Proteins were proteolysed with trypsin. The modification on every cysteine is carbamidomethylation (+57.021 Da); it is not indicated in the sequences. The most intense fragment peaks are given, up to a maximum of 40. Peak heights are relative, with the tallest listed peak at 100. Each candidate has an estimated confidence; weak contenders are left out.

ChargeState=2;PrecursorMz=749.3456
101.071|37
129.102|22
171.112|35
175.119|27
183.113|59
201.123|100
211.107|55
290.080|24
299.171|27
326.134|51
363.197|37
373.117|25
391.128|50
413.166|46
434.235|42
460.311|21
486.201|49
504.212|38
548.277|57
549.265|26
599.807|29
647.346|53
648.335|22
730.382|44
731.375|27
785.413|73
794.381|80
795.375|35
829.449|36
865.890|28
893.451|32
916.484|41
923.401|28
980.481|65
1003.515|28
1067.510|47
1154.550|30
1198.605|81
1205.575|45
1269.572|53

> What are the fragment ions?
175.119 y1, 201.123 a2, 211.107 b2-H2O, 326.134 b3-H2O, 363.197 y3, 413.166 b4-H2O, 434.235 y4, 548.277 y5, 647.346 y6, 730.382 y7-CH4SO, 794.381 y7, 829.449 y8-CH4SO, 893.451 y8, 916.484 y9-CH4SO, 980.481 y9, 1003.515 y10-CH4SO, 1067.510 y10, 1154.550 y11, 1205.575 y12-CH4SO, 1269.572 y12

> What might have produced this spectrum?
EVDSSSVM[Oxidation]VNASTR, very high

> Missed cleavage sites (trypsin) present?
Zero.